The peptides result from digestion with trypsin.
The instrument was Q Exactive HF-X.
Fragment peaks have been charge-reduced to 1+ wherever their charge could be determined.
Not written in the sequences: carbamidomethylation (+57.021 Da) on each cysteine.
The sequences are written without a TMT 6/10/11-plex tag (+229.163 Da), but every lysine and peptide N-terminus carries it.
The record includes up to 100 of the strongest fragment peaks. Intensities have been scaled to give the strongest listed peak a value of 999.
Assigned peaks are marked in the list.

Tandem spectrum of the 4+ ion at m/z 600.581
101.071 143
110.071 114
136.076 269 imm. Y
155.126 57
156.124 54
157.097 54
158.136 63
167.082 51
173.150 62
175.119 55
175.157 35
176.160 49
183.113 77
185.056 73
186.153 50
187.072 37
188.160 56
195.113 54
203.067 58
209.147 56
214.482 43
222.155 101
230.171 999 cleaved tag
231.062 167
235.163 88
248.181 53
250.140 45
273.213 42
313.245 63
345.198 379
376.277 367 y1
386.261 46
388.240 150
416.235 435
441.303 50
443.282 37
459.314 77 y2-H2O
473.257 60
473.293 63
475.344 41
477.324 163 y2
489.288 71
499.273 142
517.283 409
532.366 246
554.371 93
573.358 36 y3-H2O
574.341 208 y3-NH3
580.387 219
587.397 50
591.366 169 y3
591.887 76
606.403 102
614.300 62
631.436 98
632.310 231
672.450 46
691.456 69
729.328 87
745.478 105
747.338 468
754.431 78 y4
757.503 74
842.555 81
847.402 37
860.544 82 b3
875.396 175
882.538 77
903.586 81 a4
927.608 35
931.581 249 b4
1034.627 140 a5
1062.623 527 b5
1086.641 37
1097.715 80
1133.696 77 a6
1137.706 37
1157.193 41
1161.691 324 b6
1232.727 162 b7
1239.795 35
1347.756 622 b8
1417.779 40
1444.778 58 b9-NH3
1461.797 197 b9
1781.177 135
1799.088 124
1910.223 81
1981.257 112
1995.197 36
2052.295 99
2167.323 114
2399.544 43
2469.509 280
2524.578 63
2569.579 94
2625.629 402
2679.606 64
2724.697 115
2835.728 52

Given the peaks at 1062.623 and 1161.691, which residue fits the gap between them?
With a residue mass of 99.068, valine (V) matches the gap of 99.068.

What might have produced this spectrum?
KLCAMVADNPSYNTK
Conf.: high, 99%